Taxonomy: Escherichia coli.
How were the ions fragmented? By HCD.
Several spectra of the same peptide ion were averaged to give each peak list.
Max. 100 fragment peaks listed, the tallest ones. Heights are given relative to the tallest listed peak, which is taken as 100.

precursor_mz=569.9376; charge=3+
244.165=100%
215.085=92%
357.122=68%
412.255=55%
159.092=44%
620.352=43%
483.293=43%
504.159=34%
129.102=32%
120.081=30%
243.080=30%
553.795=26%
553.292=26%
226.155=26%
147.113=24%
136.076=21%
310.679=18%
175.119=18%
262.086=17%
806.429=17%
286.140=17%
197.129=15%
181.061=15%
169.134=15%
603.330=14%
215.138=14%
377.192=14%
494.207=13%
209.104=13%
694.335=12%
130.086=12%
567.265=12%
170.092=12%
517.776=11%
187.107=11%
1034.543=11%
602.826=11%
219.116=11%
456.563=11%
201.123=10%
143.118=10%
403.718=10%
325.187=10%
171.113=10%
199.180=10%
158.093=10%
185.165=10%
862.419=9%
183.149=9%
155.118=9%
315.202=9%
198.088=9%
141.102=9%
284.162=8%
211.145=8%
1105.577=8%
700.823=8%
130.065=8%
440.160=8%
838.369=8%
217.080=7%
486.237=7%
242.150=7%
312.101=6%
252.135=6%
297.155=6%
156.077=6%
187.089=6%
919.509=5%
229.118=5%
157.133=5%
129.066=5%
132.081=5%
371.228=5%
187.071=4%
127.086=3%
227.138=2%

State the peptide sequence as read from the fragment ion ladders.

Neutral mass 1706.791 Da (precursor m/z 569.9376, 3+).

Reading from the C-terminal end, the y series starts at water plus a proton (19.018):
y1 147.113: +128.095 = K
y2 244.165: +97.052 = P
y3 315.202: +71.037 = A
y4 412.255: +97.053 = P
y5 483.293: +71.038 = A
y6 620.352: +137.059 = H
y7 806.429: +186.077 = W
y8 919.509: +113.080 = L/I
y9 1034.543: +115.034 = D
y10 1105.577: +71.034 = A
Whole peptide (MH+) minus the last y ion: 602.22 = residues left unassigned

Reading the b ions from the N-terminus, with a proton (1.007) as the start:
b ion 243.080: +242.073 = residues left unassigned
b ion 357.122: +114.042 = N
b ion 504.159: +147.037 = M(+15.99)

Joining the ladders at b 504.159 and y 1105.577: 99.07 = V

These singly charged ions give only part of the sequence: <242.073>NM[Oxidation]VADLWHAPAPK. Mass does not tell L from I, so L stands for either.

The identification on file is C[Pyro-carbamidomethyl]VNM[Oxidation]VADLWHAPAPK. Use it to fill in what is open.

Gap 242.073 -> C[Pyro-carbamidomethyl]V (242.073)
Its calculated mass is 1706.791 Da, and the precursor gives 1706.791.

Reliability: confident
Annotation: 129.10 -> y1-18, 130.09 -> y1-17, 143.12 -> int. VA-28, 147.11 -> y1, 159.09 -> immonium W, 171.11 -> int. VA, 187.07 -> int. AD, 201.12 -> int. DL-28, 209.10 -> int. HA, 215.09 -> a2, 226.16 -> y2-18, 227.14 -> y2-17, 229.12 -> int. DL, 242.15 -> y5(2+), 243.08 -> b2, 244.17 -> y2, 262.09 -> int. NM[Oxidation], 286.14 -> int. VAD, 310.68 -> y6(2+), 315.20 -> y3, 357.12 -> b3, 377.19 -> int. HAPA, 403.72 -> y7(2+), 412.26 -> y4, 440.16 -> b4-64, 483.29 -> y5, 486.24 -> int. ADLW, 504.16 -> b4, 517.78 -> y9(2+), 553.29 -> y10(2+), 553.80 -> y10(2+) 13C, 602.83 -> y11(2+), 603.33 -> y6-17, 620.35 -> y6, 806.43 -> y7, 838.37 -> b8-64, 919.51 -> y8, 1034.54 -> y9, 1105.58 -> y10